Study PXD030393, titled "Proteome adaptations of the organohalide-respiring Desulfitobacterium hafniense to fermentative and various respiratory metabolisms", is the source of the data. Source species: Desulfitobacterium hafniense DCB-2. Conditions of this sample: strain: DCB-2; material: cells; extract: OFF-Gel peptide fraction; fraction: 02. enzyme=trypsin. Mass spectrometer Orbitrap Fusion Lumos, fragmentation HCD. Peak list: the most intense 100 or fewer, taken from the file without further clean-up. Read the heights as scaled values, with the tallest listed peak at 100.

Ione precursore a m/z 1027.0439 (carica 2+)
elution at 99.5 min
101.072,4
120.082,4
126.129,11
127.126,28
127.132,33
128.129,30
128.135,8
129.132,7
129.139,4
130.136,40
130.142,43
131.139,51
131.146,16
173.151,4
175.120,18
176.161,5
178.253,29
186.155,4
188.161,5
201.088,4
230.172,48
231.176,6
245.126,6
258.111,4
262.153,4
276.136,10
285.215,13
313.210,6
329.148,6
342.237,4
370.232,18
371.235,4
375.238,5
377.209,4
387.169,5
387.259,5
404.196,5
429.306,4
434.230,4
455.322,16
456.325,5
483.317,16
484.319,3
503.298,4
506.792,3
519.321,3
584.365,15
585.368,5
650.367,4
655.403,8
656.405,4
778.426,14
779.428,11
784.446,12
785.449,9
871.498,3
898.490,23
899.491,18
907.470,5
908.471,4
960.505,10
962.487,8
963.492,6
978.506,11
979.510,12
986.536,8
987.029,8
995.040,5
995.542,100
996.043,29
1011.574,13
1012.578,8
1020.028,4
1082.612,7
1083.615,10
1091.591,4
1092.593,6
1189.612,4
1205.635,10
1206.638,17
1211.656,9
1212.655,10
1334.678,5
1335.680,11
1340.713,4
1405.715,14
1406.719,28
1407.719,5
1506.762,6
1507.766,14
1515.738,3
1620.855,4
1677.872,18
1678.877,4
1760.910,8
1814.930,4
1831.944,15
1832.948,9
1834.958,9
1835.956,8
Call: [TMT6plex]-M[Oxidation]GLTAENIAEQFQISR
Confidence: near certain, 99%
Modified residues: a TMT 6/10/11-plex tag on the N-terminus and oxidation on M1
Calculated monoisotopic mass: 2052.0513 Da
Precursor error: +10.7 ppm
Matched intensity: 60%
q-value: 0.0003
Protein match: Acetyl-CoA acetyltransferase (Dhaf_2857, B8FXG1)
Protein positions: 157-172
Taxon: Desulfitobacterium hafniense
Neutral mass: 2052.073 Da
Fragment ions: 131.139 is reporter | 230.172 is tag ion | 130.142 is reporter | 130.136 is reporter | 127.132 is reporter | 128.129 is reporter | 127.126 is reporter | 898.490 is b7-CH4SO | 899.491 is b7-CH4SO isotope | 175.120 is y1 | 370.232 is b2-CH4SO | 131.146 is reporter | 483.317 is b3-CH4SO | 584.365 is b4-CH4SO | 1405.715 is y12 | 778.426 is y6 | 1011.574 is b8-CH4SO | 784.446 is b6-CH4SO | 979.510 is y8 isotope | 126.129 is reporter | 978.506 is y8 | 779.428 is y6 isotope | 1205.635 is y10 | 960.505 is y8-H2O | 1212.655 is b10-CH4SO isotope | 1211.656 is b10-CH4SO | 785.449 is b6-CH4SO isotope | 1012.578 is b8-CH4SO isotope | 962.487 is b7 | 655.403 is b5-CH4SO | 128.135 is reporter | 1082.612 is b9-CH4SO | 129.132 is reporter | 1506.762 is y13 | 245.126 is y2-NH3 | 231.176 is tag ion isotope | 329.148 is internal AEQ | 963.492 is b7 isotope | 404.196 is internal QFQ | 585.368 is b4-CH4SO isotope | 1334.678 is y11 | 995.040 is parent-CH4SO++ | 375.238 is y3 | 907.470 is y7 | 650.367 is y5 | 120.082 is imm(F) | 503.298 is y4 | 656.405 is b5-CH4SO isotope | 1091.591 is y9 | 262.153 is y2 | 377.209 is b1 | 101.072 is imm(Q) | 129.139 is reporter | 371.235 is b2-CH4SO isotope | 434.230 is b2 | 908.471 is y7 isotope | 519.321 is a3 | 484.319 is b3-CH4SO isotope